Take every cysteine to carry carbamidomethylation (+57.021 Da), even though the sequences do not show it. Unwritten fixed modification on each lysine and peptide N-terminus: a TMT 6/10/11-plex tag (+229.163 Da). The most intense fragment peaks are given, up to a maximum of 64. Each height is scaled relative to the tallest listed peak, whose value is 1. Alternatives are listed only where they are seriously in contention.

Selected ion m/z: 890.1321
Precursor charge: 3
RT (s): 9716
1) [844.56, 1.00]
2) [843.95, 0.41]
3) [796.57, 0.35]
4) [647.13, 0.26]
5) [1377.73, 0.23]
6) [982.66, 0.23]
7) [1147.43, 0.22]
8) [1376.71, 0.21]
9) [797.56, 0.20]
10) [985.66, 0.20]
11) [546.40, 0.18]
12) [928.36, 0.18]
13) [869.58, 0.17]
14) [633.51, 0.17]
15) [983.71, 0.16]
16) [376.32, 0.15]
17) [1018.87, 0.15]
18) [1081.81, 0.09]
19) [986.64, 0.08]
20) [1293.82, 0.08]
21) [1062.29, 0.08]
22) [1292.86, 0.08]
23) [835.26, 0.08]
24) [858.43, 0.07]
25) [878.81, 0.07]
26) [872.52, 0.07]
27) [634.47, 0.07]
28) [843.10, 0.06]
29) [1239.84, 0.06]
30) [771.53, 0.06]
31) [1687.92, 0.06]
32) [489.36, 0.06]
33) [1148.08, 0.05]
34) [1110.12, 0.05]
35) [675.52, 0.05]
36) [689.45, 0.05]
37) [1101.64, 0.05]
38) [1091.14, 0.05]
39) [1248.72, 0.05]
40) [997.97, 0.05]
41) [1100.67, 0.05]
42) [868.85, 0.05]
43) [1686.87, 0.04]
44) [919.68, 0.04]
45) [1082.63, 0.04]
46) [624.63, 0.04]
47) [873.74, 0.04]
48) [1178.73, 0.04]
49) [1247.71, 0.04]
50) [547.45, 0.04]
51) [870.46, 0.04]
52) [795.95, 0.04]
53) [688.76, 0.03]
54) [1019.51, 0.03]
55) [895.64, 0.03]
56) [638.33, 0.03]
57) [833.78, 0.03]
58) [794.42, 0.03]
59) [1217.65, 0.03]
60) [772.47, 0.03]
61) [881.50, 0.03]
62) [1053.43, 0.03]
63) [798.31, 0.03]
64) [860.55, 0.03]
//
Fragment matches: y1 +K = 376.32; y2 +L = 489.36; y3 +G = 546.40; y4 +S = 633.51; y5 +Y = 796.57; y6 +V = 895.64; y7 +S = 982.66; y8 +V = 1081.81; y10 +PN = 1292.86; y10++ = 647.13; b5 = 771.53; b7 +DV = 985.66; b8 +D = 1100.67; b9 +M[+15.9949] = 1247.71; b10 +E = 1376.71; b12++ +PN = 794.42; b13 +V = 1686.87; b13++ = 843.95; b16++ +SVY = 1018.87; b17++ +S = 1062.29; b19++ +GL = 1147.43; y9-NH3 = 1178.73; b6-NH3 = 869.58; b15-H2O++ = 928.36; y3 isotope = 547.45; y4 isotope = 634.47; b5 isotope = 772.47; y5 isotope = 797.56; b6-NH3 isotope = 870.46; y7 isotope = 983.71; b7 isotope = 986.64
Putative IDs:
#1 IVEEADVDM[+15.9949]EPNVSVYSGLK (prob. 0.99)
Modifications: oxidation on M9; Chemical formula: C111[13C]8H192N24[15N]2O40S; Calculated monoisotopic mass: 2667.3719 Da; Precursor mass error: +1.0 ppm; Explained intensity: 60%; Backbone bonds with an ion: 13 of 19; From protein: Integrator complex subunit 2 (INTS2, Q9H0H0); Position in protein: 359-378; Order taken from the database: I1-A5, D6-V7, P11-N12

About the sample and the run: Sampled organism(s): Homo sapiens. The sample: run type: fraction series; strain: Jurkat; material: cells; health: T-cell acute lymphoblastic leukemia cell line; time: 4 hours; tmt channels: vehicle (DMSO) x3, ALV1 1 µM, ALV2 1 µM; fraction: 19. Enzyme: trypsin. How were the spectra acquired? On Orbitrap Fusion Lumos, using CID. MS2 resolution: low (0.5 m/z tolerance).